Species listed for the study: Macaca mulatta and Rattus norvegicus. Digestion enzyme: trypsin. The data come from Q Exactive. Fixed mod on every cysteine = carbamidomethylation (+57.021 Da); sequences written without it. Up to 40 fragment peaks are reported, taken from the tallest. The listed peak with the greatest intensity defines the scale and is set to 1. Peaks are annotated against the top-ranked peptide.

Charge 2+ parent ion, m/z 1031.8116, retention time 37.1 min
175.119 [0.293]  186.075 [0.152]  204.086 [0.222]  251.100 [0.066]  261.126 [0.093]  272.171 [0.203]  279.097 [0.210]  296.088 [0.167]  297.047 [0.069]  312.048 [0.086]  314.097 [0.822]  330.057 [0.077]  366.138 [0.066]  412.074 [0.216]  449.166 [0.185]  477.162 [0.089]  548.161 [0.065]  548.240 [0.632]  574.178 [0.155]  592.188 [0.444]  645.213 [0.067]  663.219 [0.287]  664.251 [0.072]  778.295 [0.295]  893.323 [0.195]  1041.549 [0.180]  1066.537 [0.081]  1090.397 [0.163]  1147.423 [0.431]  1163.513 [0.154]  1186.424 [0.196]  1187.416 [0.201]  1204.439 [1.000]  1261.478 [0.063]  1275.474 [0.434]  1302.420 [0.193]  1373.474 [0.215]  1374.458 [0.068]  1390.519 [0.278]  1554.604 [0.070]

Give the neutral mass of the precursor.
M = (m/z − 1.00728) × 2 = 2061.609 Da.

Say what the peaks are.
| m/z | ion |
|---|---|
| 175.119 | y1 |
| 548.240 | y5 |
| 778.295 | y7 |
| 893.323 | y8 |
| 1302.420 | y12 |
| 297.047 | b2 |
| 412.074 | b3 |
| 1090.397 | y10-H3PO4 |
| 1147.423 | y11-H3PO4 |
| 1204.439 | y12-H3PO4 |
| 1275.474 | y13-H3PO4 |
| 1390.519 | y14-H3PO4 |
| 314.097 | b3-H3PO4 |
| 477.162 | b4-H3PO4 |
| 592.188 | b5-H3PO4 |
| 663.219 | b6-H3PO4 |
| 251.100 | internal DY-CO |
| 279.097 | internal DY |

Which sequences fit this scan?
{"S(ph)EDYDAGGS(ph)QDDDGSNDR": "confident"}